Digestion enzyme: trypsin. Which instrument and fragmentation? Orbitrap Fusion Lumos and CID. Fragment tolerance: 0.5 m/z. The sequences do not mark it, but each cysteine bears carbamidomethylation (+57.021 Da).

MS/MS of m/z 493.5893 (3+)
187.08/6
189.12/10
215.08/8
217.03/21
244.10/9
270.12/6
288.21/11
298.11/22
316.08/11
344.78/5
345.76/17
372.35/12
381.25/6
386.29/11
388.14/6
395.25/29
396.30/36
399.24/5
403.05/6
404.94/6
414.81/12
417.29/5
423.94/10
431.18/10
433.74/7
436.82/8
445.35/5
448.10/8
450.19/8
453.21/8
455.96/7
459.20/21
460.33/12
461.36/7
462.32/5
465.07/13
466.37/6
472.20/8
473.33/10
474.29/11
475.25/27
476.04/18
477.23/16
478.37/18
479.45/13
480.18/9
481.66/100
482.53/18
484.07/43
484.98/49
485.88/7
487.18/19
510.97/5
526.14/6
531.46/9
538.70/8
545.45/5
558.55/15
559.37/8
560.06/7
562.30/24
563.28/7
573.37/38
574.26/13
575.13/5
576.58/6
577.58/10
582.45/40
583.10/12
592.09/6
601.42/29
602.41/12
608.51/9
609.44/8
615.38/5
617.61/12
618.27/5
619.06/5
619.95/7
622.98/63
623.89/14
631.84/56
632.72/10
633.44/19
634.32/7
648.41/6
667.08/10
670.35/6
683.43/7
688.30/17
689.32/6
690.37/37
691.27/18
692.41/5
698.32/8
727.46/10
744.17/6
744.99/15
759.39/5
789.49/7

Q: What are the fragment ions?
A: 431.18 is y4 | 562.30 is y5 | 633.44 is y6 | 690.37 is y7 | 345.76 is y7++ | 396.30 is y8++ | 481.66 is y10++ | 582.45 is y12++ | 217.03 is b2 | 316.08 is b3 | 417.29 is b4 | 688.30 is b7 | 789.49 is b8 | 395.25 is b8++ | 423.94 is b9++ | 459.20 is b10++ | 667.08 is b14++ | 298.11 is b3-H2O | 189.12 is a2 | 288.21 is a3 or b6++ | 563.28 is y5 iso1 | 634.32 is y6 iso1 | 689.32 is b7 iso1 | 691.27 is y7 iso1

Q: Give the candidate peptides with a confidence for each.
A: DTVTTGLTGAMNVAK 99%